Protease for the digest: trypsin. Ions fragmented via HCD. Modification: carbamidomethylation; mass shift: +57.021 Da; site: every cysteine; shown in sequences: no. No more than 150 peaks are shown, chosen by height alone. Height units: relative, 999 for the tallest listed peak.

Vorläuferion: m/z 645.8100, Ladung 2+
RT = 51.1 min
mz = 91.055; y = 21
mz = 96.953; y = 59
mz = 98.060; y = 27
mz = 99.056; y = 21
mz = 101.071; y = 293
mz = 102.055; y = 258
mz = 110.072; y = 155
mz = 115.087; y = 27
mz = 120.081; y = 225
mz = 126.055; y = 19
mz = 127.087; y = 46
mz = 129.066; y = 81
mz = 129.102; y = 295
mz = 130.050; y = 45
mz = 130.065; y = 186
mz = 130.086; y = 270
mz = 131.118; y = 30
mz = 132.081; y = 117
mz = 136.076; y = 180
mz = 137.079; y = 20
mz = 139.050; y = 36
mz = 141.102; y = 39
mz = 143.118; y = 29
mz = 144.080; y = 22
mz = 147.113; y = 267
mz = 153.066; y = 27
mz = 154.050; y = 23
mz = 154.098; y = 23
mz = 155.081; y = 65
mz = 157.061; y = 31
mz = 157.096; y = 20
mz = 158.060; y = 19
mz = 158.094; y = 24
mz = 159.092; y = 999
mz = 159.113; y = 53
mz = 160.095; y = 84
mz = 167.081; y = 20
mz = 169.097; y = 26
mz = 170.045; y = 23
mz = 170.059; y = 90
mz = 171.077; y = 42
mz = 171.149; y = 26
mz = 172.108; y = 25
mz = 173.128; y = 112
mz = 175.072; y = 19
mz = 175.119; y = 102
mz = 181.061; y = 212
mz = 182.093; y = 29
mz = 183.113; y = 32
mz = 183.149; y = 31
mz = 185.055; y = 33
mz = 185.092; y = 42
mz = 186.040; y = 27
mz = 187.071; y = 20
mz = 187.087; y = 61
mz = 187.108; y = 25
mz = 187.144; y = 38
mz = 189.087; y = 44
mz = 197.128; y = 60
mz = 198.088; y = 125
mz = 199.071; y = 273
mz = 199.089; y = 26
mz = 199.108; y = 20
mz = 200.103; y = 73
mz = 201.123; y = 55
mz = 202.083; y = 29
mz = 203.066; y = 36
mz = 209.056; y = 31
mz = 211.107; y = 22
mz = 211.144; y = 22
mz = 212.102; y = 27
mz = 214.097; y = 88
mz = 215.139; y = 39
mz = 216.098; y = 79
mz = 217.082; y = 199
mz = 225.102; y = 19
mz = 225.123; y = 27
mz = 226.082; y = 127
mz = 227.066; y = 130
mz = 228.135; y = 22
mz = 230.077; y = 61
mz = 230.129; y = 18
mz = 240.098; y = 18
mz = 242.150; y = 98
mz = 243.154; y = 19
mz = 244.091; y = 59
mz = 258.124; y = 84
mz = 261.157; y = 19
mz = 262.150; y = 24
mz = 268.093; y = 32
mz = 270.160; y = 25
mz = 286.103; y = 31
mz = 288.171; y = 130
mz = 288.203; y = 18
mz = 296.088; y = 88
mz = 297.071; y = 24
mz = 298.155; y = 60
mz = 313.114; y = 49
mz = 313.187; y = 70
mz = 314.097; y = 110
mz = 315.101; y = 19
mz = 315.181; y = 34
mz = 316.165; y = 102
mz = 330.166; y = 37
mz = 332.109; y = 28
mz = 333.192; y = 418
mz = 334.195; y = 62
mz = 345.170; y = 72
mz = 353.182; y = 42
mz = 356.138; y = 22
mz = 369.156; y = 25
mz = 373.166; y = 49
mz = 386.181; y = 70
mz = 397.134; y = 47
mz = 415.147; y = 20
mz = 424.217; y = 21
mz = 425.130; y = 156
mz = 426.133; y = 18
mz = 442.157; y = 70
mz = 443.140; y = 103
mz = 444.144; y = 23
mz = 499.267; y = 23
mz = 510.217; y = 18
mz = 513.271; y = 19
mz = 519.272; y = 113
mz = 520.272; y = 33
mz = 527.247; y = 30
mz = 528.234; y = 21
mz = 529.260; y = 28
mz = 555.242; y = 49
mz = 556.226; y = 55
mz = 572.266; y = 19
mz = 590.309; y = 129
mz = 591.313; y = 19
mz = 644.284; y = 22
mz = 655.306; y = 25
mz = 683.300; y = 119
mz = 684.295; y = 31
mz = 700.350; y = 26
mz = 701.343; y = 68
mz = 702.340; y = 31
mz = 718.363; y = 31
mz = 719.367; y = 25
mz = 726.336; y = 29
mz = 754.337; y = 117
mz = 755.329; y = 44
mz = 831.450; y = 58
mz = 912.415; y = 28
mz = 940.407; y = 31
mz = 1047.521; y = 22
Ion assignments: [(101.071, "a1"), (102.055, "imm(E)"), (129.102, "y1-18"), (130.086, "y1-17"), (147.113, "y1"), (159.092, "imm(W)"), (160.095, "imm(W) isotope"), (172.108, "internal-QA-28"), (175.072, "internal-DS-28"), (185.055, "internal-DS-18"), (189.087, "internal-SE-28"), (199.071, "internal-SE-18"), (200.103, "internal-QA"), (203.066, "internal-DS"), (216.098, "a2"), (217.082, "internal-SE"), (226.082, "b2-18"), (227.066, "b2-17"), (230.129, "internal-AW-28"), (242.150, "internal-LQ"), (243.154, "internal-LQ isotope"), (244.091, "b2"), (258.124, "internal-AW"), (313.114, "b3-18"), (313.187, "internal-LQA"), (314.097, "b3-17"), (315.101, "b3-17 isotope"), (315.181, "y2-18"), (316.165, "y2-17"), (330.166, "internal-SEL"), (332.109, "internal-DSE"), (333.192, "y2"), (334.195, "y2 isotope"), (345.170, "internal-WW-28"), (373.166, "internal-WW"), (386.181, "internal-QAW"), (442.157, "b4-18"), (443.140, "b4-17"), (444.144, "b4-17 isotope"), (499.267, "internal-LQAW"), (519.272, "y3"), (520.272, "y3 isotope"), (555.242, "b5-18"), (556.226, "b5-17"), (590.309, "y4"), (591.313, "y4 isotope"), (683.300, "b6-18"), (701.343, "y5-17"), (702.340, "y5-17 isotope"), (718.363, "y5"), (719.367, "y5 isotope"), (754.337, "b7-18"), (831.450, "y6"), (940.407, "b8-18"), (1047.521, "y8")]
First choice: QDSELQAWWK, secure, 99%
Mods: none
Calculated monoisotopic mass: 1289.6041 Da
Matched intensity: 57%
Measured neutral mass: 1289.605 Da